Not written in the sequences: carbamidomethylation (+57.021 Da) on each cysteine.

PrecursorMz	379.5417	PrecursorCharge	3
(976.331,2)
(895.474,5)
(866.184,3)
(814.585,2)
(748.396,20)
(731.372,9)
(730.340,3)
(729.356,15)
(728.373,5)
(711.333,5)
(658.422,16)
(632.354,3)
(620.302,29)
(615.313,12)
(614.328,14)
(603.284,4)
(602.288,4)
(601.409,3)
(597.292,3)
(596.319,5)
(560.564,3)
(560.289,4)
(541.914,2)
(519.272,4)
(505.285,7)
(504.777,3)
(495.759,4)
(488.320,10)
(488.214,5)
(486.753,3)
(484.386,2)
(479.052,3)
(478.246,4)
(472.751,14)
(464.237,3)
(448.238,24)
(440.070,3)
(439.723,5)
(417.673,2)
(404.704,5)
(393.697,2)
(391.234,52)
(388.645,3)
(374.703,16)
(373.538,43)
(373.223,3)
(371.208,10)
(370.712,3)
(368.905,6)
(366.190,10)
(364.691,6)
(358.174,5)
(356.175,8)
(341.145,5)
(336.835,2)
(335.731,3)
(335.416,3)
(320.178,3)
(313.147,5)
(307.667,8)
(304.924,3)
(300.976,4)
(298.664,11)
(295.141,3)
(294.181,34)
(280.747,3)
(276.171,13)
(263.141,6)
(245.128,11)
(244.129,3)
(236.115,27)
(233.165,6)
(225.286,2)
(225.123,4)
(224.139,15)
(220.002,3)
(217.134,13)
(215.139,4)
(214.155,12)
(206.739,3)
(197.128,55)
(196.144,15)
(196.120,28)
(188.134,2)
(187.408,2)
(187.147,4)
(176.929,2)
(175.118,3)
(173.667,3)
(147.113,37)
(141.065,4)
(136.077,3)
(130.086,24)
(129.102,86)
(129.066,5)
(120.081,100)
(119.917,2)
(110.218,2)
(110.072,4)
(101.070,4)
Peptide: QLFKDNPFK, near certain
Chemical formula: C54H81N13O14 | Precursor error: +0.6 ppm | Bonds covered: 8 of 8 | Protein match: Threonine--tRNA ligase, mitochondrial (TARS2, Q9BW92) | Protein's organism: Homo sapiens | Precursor neutral mass: 1135.603 Da | Residues the ladder does not order: none
Marked peaks: 147.113 [y1], 294.181 [y2], 391.234 [y3], 196.120 [y3^2], 505.285 [y4], 620.302 [y5], 748.396 [y6], 374.703 [y6^2], 895.474 [y7], 448.238 [y7^2], 504.777 [y8^2], 495.759 [b8^2], 129.102 [y1-18], 130.086 [y1-17], 276.171 [y2-18], 373.223 [y3-18], 602.288 [y5-18], 603.284 [y5-17], 731.372 [y6-17], 366.190 [y6-17^2], 439.723 [y7-17^2], 224.139 [b2-18], 225.123 [b2-17], 371.208 [b3-18], 614.328 [b5-18], 615.313 [b5-17], 307.667 [b5-18^2], 728.373 [b6-18], 729.356 [b6-17], 364.691 [b6-18^2], 486.753 [b8-18^2], 101.070 [a1], 214.155 [a2], 373.538 [parent-18^3], 217.134 [int PF-28], 244.129 [int KD], 245.128 [int PF], 358.174 [int KDN], 120.081 [imm F]

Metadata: Species of origin: Homo sapiens. The protease here was trypsin. Note that fragmentation was by HCD.